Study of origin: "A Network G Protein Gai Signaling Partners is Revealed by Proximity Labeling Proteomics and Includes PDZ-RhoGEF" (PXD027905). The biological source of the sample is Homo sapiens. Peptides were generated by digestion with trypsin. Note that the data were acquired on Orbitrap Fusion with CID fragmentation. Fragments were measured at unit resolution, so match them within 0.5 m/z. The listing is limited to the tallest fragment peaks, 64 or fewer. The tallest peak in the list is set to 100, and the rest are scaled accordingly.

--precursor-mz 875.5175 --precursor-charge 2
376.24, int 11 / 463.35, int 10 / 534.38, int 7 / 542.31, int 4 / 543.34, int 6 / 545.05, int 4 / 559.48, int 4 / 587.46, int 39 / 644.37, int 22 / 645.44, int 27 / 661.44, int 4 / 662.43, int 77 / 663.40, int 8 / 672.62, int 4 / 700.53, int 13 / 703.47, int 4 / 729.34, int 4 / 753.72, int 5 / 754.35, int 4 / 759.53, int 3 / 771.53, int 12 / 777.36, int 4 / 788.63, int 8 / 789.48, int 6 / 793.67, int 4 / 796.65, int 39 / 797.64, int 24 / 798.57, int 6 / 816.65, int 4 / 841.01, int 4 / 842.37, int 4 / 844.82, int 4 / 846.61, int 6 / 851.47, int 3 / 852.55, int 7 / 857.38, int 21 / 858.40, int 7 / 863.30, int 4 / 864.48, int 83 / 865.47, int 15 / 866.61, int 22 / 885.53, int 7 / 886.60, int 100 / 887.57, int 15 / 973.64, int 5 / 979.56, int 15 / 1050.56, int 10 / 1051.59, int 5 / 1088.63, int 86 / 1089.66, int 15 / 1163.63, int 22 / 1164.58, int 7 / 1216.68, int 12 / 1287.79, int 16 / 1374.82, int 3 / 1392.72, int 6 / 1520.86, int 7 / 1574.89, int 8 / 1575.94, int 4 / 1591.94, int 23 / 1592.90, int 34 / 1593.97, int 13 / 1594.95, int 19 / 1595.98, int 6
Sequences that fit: {"[TMT6plex]-K[TMT6plex]LADSDQASK[TMT6plex]": "99%"}
PTMs: a TMT 6/10/11-plex tag on the N-terminus, a TMT 6/10/11-plex tag on K1 and a TMT 6/10/11-plex tag on K10; Calculated mass: 1749.0241 Da; Precursor error: -2.1 ppm; Share of listed intensity explained: 69%; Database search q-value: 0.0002; Species: Homo sapiens; Precursor neutral mass: 1749.020 Da; Order not fixed by the main ion series: none
Peak assignments:
376.24	y1
463.35	y2
534.38	y3
559.48	a1
587.46	b1
644.37	y4-H2O or b8^2+
645.44	y4-NH3
662.43	y4
663.40	y4 13C
672.62	a2
700.53	b2
759.53	y5-H2O
771.53	b3
777.36	y5
846.61	y6-H2O
864.48	y6
865.47	y6 13C
866.61	prec-H2O^2+
886.60	b4
887.57	b4 13C
973.64	b5
979.56	y7
1050.56	y8
1051.59	y8 13C
1088.63	b6
1089.66	b6 13C
1163.63	y9
1164.58	y9 13C
1216.68	b7
1287.79	b8
1374.82	b9